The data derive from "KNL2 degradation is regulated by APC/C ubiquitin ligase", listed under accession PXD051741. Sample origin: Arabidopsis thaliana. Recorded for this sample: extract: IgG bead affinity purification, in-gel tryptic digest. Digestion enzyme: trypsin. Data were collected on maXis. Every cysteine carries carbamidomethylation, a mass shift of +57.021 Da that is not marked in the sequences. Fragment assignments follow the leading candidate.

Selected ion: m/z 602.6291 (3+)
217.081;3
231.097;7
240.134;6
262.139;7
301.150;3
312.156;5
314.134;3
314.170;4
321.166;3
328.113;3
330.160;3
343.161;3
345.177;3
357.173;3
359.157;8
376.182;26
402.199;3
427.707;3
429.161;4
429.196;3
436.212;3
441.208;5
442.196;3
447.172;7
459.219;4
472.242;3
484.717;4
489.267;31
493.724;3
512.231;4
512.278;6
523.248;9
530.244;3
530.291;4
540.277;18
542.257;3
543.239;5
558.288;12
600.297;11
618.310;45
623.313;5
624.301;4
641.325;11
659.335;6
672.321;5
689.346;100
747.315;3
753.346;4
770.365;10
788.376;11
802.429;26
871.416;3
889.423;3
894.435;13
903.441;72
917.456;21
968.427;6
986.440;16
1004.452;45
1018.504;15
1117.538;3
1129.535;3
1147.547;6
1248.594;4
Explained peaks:
262.139 y2 +DK
376.182 y3 +N
489.267 y4 +I
618.310 y5 +E
689.346 y6 +A
802.429 y7 +I
917.456 y8 +D
1018.504 y9 +T
1147.547 y10 +E
1248.594 y11 +T
345.177 b3 +EKS
459.219 b4 +N
558.288 b5 +V
659.335 b6 +T
788.376 b7 +E
889.423 b8 +T
1004.452 b9 +D
1117.538 b10 +I
359.157 y3-NH3
472.242 y4-NH3
600.297 y5-H2O
672.321 y6-NH3
1129.535 y10-H2O
240.134 b2-H2O
441.208 b4-H2O
442.196 b4-NH3
540.277 b5-H2O
641.325 b6-H2O
321.166 b6-H2O++
770.365 b7-H2O
871.416 b8-H2O
436.212 b8-H2O++
986.440 b9-H2O
493.724 b9-H2O++
530.291 a5
903.441 prec++
217.081 int TD
231.097 int TE
301.150 int SNV
314.170 int IAE
343.161 int IND
402.199 int SNVT
429.196 int DIAE
447.172 int TETD
Peptide: EKSNVTETDIAEINDK
Chance of being right: 0.99
PTMs: none; Monoisotopic mass: 1804.8691 Da; Error: -2.0 ppm; Matched intensity: 86%; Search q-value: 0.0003